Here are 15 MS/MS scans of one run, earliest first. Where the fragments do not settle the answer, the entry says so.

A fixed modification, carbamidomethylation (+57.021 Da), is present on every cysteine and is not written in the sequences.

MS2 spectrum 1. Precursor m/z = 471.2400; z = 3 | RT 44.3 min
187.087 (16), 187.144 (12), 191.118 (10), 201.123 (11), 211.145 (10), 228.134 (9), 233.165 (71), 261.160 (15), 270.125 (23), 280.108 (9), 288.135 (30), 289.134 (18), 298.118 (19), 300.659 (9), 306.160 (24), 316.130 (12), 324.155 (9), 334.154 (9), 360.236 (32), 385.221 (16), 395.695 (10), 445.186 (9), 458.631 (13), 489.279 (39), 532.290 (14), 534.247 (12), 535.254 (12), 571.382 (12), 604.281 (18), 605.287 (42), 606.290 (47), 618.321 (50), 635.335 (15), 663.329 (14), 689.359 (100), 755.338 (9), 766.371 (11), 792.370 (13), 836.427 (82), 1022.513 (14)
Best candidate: FIEWFAEEGKR (confident)
Elemental formula: C67H94N16O18 | Monoisotopic mass: 1410.6932 Da | Precursor mass error: +3.5 ppm
Fragment ions:
  689.359 y(6)
  836.427 y(7)
  233.165 a(2)
  618.321 y(5)
  489.279 y(4)
  360.236 y(3)
  288.135 internal-EW-CO
  306.160 internal-WF-CO
  298.118 internal-EW-H2O
  261.160 b(2)
  1022.513 y(8)
  316.130 internal-EW
  334.154 internal-WF
  300.659 y(5)-H2O^2

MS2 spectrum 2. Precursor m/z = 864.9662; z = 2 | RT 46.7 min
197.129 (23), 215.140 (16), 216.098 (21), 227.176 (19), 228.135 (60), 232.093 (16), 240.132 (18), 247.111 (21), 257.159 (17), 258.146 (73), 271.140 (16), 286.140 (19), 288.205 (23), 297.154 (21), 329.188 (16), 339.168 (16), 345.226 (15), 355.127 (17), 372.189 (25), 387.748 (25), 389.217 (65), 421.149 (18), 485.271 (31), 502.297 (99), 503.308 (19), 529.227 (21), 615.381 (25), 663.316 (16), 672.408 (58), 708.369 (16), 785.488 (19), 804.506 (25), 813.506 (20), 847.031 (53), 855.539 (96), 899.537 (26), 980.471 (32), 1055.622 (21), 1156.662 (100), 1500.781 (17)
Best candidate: GNSSGAVTGVNLGILNQK (fairly confident)
Elemental formula: C72H125N23O26 | Monoisotopic mass: 1727.9166 Da | Precursor mass error: +0.7 ppm
Fragment ions:
  1156.662 y(11)
  502.297 y(4)
  258.146 y(2)-NH3
  389.217 y(3)
  228.135 internal-NL
  672.408 y(6)
  485.271 y(4)-NH3
  899.537 y(8)
  372.189 y(3)-NH3
  615.381 y(5)
  216.098 internal-SGA
  1055.622 y(10)
  227.176 internal-IL
  785.488 y(7)
  257.159 y(2)-H2O
  232.093 internal-SSG
  271.140 internal-GVN

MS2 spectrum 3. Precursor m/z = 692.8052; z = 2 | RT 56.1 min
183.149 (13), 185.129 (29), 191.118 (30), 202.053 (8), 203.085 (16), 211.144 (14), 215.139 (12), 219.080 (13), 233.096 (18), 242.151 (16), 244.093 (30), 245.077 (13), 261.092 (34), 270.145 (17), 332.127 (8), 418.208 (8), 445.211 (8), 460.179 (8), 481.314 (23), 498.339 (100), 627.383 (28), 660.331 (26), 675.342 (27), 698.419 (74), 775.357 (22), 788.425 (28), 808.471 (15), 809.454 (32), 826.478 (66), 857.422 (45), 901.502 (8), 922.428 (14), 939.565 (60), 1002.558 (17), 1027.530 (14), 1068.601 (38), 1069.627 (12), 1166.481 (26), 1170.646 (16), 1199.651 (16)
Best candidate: AFDEFDELAGDR (fairly confident)
Elemental formula: C60H85N15O23 | Monoisotopic mass: 1383.5943 Da | Precursor mass error: +1.1 ppm
Fragment ions:
  191.118 a(2)
  660.331 y(6)
  1166.481 y(10)
  775.357 y(7)
  922.428 y(8)
  418.208 y(4)

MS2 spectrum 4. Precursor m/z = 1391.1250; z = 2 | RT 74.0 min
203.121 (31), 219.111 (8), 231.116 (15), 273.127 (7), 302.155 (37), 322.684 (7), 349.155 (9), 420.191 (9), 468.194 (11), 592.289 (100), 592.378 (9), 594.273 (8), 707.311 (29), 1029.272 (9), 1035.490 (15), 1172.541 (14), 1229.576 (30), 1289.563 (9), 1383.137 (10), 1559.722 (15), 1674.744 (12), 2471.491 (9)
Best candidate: MVAFSNYFFDTTQGHSQIN(deam)GCTVR (fairly confident)
Elemental formula: C121H177N33O39S2 | Monoisotopic mass: 2780.2323 Da | Precursor mass error: +1.1 ppm
Fragment ions:
  592.289 y(5)
  302.155 b(3)
  203.121 a(2)
  1229.576 y(11)
  707.311 y(6)
  1035.490 y(9)
  1559.722 y(14)
  231.116 b(2)
  1172.541 y(10)
  1674.744 y(15)
  219.111 internal-AF

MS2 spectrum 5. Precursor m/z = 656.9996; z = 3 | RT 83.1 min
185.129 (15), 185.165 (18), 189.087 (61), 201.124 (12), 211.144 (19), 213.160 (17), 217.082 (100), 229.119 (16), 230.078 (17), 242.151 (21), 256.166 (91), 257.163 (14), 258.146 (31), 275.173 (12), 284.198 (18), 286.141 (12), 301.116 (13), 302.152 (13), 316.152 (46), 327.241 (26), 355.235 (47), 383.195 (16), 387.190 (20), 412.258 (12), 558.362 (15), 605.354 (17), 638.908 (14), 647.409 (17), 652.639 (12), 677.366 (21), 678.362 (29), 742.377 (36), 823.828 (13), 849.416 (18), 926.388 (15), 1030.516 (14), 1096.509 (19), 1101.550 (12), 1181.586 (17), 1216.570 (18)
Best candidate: SEVAVPGIDASTFDGIIQK plus a sodium ion in place of a proton (+21.982 Da), site not determined (fairly confident)
Fragment ions:
  217.082 b(2)
  189.087 a(2)
  355.235 internal-IIQ
  316.152 b(3)
  742.377 y(14)^2
  258.146 y(2)-NH3
  242.151 internal-IQ
  677.366 y(6)-H2O
  387.190 b(4)
  284.198 internal-GII
  1216.570 y(11)
  229.119 internal-EV
  383.195 internal-PGID
  558.362 y(5)
  257.163 y(2)-H2O
  1030.516 y(9)
  201.124 internal-EV-CO
  1101.550 y(10)
  412.258 internal-GIIQ
  275.173 y(2)
  286.141 internal-GID

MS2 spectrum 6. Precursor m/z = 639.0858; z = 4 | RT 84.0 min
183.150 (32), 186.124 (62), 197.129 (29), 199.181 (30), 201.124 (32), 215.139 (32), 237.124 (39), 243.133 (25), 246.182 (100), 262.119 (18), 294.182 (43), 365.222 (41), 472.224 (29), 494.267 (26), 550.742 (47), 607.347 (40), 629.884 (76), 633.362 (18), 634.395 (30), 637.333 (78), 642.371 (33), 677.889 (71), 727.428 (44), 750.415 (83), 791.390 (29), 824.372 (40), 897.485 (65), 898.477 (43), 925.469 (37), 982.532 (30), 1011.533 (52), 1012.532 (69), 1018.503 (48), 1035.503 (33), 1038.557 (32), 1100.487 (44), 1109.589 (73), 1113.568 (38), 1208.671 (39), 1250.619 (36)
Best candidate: SGKSELEAFEVALENVRPTVEVK, carrying a sodium ion in place of a proton (+21.982 Da) at an undetermined site (tentative)
Fragment ions:
  246.182 y(2)
  677.889 y(12)^2
  550.742 b(10)^2
  1100.487 b(10)
  727.428 y(13)^2
  824.372 b(8)
  642.371 y(11)^2
  633.362 y(11)-H2O^2

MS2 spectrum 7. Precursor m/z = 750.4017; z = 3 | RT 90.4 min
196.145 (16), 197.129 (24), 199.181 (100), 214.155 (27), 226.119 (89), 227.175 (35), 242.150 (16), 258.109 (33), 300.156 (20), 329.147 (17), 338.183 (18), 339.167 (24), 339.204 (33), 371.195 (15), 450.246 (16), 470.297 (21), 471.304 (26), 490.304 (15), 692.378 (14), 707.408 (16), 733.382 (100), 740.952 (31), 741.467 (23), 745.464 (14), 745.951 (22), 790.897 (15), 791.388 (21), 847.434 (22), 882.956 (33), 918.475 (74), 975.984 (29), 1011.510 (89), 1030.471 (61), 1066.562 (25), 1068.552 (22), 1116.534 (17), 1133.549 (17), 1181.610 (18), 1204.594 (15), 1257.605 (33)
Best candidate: IIADAAIDAGRDVQFIEQFR as its M+1 isotope (confident)
Elemental formula: C100H158N28O31 | Monoisotopic mass: 2247.1648 Da
Fragment ions:
  199.181 a(2)
  733.382 y(12)^2
  1011.510 y(18)^2
  918.475 y(16)^2
  227.175 b(2)
  258.109 internal-EQ
  882.956 y(15)^2
  975.984 y(17)^2
  1066.562 y(8)
  847.434 y(14)^2
  300.156 internal-IAD
  1181.610 y(9)
  338.183 y(5)-NH3^2
  329.147 internal-ADAA
  450.246 y(3)
  371.195 internal-IEQ
  790.897 y(13)^2
  692.378 y(5)

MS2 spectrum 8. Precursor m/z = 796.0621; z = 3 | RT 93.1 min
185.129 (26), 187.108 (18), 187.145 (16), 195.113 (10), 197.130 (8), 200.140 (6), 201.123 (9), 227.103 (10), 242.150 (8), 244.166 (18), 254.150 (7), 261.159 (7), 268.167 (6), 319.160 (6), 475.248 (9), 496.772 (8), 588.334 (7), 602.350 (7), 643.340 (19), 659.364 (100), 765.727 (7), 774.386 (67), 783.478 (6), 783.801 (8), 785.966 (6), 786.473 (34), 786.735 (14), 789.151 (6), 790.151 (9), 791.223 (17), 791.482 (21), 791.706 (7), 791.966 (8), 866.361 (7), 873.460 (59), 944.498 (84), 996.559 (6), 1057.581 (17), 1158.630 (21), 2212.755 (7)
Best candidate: LASSASDYVNGYTIAVDGGWLAR (fairly confident)
Elemental formula: C106H160N28O35 | Monoisotopic mass: 2385.1601 Da | Precursor mass error: +1.8 ppm
Fragment ions:
  659.364 y(6)
  944.498 y(9)
  774.386 y(7)
  873.460 y(8)
  185.129 b(2)
  1158.630 y(11)
  244.166 a(3)
  1057.581 y(10)
  254.150 b(3)-H2O

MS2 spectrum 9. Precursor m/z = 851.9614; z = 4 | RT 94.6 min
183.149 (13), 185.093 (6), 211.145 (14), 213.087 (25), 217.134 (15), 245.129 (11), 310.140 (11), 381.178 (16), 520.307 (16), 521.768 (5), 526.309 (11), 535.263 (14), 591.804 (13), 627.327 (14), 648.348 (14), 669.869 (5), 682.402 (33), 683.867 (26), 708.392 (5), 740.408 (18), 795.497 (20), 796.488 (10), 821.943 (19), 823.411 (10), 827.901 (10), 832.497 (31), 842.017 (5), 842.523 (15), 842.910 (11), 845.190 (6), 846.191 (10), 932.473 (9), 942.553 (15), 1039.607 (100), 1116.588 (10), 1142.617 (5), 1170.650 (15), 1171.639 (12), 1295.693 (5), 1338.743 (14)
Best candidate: LAPEHNQIVNHLIYPIPDPAMPFLGVHLTR as its M+2 isotope (fairly confident)
Elemental formula: C158H244N42O40S | Monoisotopic mass: 3401.8071 Da
Fragment ions:
  1039.607 y(9)
  682.402 y(6)
  683.867 b(12)^2
  213.087 internal-PD
  821.943 b(14)^2
  740.408 b(13)^2
  381.178 internal-PDPA
  520.307 y(9)^2
  217.134 internal-PF-CO
  1170.650 y(10)
  942.553 y(8)
  211.145 internal-PI
  627.327 b(11)^2
  1338.743 y(12)
  183.149 internal-PI-CO
  310.140 internal-PDP
  245.129 internal-PF
  526.309 y(4)
  1116.588 b(10)
  185.093 internal-PD-CO
  669.869 y(12)^2

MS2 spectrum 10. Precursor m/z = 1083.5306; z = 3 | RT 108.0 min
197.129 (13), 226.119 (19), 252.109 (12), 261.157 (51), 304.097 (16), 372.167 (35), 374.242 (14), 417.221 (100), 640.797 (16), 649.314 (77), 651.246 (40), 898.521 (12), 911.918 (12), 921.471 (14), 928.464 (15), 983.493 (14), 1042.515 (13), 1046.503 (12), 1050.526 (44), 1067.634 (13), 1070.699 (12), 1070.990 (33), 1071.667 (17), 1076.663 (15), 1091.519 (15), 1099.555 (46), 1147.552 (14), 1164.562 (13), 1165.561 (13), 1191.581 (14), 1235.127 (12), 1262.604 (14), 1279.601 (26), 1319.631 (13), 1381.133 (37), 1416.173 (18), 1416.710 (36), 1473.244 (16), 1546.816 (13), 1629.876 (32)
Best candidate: RFPLHEMRDDVAFQIIN(deam)DELYLDGNAR (leaning); else RFPLHEMRDDVAFQIINDELYLDGNAR as its M+1 isotope (doubtful); else RFPLHEMRDDVAFQ(deam)IINDELYLDGNAR (doubtful)
Fragment ions (top candidate):
  417.221 y(4)
  649.314 b(10)^2
  1050.526 y(9)
  1416.710 b(23)^2
  1279.601 b(10)-H2O
  1416.173 y(24)-NH3^2
  640.797 y(11)^2
  1091.519 y(19)^2
  928.464 b(15)^2
  1147.552 y(10)-H2O
  921.471 y(8)
  1165.561 y(10)
  1164.562 b(19)^2
  1042.515 b(17)^2

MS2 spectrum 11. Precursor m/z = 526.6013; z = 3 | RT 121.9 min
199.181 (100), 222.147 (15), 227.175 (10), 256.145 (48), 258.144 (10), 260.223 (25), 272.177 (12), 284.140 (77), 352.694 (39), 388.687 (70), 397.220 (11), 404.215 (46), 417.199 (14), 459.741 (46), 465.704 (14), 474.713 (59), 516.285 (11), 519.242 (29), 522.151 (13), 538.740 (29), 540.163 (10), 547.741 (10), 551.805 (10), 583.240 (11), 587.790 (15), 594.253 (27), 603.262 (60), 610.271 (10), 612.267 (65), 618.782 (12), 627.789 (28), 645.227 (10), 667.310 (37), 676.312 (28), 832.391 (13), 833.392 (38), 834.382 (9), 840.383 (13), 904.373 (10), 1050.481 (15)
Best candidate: LLPWIDGLLDAGEK with a calcium ion in place of two protons (+37.947 Da); the site is not settled (tentative)
Fragment ions:
  199.181 a(2)
  404.215 y(4)
  833.392 b(7)
  667.310 y(12)-H2O^2
  519.242 y(5)
  627.789 y(11)^2
  676.312 y(12)^2
  1050.481 y(10)-H2O
  618.782 y(11)-H2O^2
  258.144 y(2)-H2O
  227.175 b(2)

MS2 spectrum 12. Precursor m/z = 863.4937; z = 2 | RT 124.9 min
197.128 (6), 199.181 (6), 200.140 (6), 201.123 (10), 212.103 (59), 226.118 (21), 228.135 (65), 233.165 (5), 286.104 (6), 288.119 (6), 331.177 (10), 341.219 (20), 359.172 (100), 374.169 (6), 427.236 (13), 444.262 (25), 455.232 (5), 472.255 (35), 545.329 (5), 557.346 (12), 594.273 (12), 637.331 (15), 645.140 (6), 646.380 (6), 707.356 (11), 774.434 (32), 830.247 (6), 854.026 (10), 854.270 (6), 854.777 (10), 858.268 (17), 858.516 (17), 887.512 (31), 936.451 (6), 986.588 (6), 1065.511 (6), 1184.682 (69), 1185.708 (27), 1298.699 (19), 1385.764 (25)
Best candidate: (carb)-ALISNPTVIGAIMVQR (fairly confident)
Elemental formula: C75H132N22O22S | Monoisotopic mass: 1724.9607 Da | Precursor mass error: +7.0 ppm
Fragment ions:
  1184.682 y(11)
  228.135 b(2)
  212.103 internal-NP
  774.434 y(7)
  887.512 y(8)
  444.262 y(8)^2
  1385.764 y(13)
  341.219 b(3)
  201.123 internal-IS
  200.140 a(2)
  986.588 y(9)
  646.380 y(5)

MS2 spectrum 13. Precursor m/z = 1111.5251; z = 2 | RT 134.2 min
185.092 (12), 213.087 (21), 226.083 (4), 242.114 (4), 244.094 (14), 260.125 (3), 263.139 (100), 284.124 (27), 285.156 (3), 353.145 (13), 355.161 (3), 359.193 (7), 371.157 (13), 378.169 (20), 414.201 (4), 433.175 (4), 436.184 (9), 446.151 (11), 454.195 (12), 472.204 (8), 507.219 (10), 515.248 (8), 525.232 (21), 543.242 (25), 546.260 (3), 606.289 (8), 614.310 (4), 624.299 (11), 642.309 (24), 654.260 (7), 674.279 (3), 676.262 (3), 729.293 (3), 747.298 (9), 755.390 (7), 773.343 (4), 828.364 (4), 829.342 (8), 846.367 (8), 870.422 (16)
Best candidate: GINESDMVLMPDASTAVIDPF (fairly confident)
Elemental formula: C96H152N22O34S2 | Monoisotopic mass: 2221.0283 Da | Precursor mass error: +3.3 ppm
Fragment ions:
  263.139 y(2)
  284.124 internal-PDA
  543.242 internal-PDASTA
  378.169 y(3)
  371.157 internal-PDAS
  446.151 internal-NESD
  747.298 b(7)
  829.342 b(8)-NH3
  472.204 internal-PDAST
  846.367 b(8)
  359.193 internal-STAV
  242.114 internal-AST-H2O
  828.364 b(8)-H2O
  433.175 internal-SDMV
  414.201 b(4)
  285.156 b(3)
  729.293 b(7)-H2O
  260.125 internal-AST

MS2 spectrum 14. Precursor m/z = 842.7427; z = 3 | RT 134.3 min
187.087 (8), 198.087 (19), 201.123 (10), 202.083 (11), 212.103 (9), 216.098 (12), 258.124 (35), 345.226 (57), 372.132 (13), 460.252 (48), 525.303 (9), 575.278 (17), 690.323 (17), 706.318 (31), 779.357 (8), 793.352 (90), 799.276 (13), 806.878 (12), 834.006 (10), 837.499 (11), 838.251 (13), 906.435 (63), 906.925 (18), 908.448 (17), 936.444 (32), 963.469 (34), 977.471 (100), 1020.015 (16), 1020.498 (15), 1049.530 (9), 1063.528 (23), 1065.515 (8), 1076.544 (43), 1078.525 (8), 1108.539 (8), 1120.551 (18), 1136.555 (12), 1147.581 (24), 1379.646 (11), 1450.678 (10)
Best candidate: ASGANSILAELSNEAVALSMDDAVR, carrying a sodium ion in place of a proton (+21.982 Da) at an undetermined site (fairly confident)
Fragment ions:
  977.471 y(9)
  793.352 y(7)
  906.435 y(8)
  345.226 y(3)
  460.252 y(4)
  1076.544 y(10)
  963.469 y(18)^2
  936.444 b(10)
  706.318 y(6)
  1147.581 y(11)
  1063.528 y(20)^2
  198.087 b(3)-H2O
  1120.551 y(21)^2
  906.925 y(17)^2
  908.448 a(10)
  575.278 y(5)
  1020.015 y(19)^2
  1136.555 b(12)
  216.098 b(3)
  202.083 internal-NS
  1379.646 b(14)
  1450.678 b(15)
  201.123 internal-SI
  1049.530 b(11)

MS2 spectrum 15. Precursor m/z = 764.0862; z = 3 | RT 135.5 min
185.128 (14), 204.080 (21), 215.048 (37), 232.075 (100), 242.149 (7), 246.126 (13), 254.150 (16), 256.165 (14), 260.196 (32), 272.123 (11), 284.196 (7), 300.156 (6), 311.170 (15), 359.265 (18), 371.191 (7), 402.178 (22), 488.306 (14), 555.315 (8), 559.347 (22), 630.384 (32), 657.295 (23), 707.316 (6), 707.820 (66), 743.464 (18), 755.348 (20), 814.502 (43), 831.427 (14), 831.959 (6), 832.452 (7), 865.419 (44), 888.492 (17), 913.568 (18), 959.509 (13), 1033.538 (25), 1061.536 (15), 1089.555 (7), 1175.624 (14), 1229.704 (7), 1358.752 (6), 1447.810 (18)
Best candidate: unidentified

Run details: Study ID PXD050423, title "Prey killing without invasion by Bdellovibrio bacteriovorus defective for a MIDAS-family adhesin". enzyme=trypsin. Instrument: Q Exactive, HCD.